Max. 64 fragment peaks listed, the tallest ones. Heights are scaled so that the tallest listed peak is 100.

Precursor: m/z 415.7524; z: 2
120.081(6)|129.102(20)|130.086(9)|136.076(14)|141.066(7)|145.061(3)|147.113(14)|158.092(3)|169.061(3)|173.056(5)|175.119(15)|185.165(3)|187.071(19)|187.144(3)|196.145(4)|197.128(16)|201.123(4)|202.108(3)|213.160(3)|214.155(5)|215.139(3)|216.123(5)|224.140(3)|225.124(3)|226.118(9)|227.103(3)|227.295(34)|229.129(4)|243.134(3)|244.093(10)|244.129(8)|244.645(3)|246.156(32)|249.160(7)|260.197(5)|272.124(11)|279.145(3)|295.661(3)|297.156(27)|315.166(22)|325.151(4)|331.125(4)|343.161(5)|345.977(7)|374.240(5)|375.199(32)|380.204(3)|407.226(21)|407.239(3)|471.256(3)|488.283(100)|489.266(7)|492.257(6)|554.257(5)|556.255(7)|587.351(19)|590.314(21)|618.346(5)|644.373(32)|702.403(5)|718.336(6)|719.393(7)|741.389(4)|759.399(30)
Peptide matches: unidentified
Measured neutral mass: 829.490 Da

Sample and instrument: The sample analysed here came from Homo sapiens. The proteins were cleaved with trypsin. Instrument used: Orbitrap Exploris 480. Fragmentation used: HCD.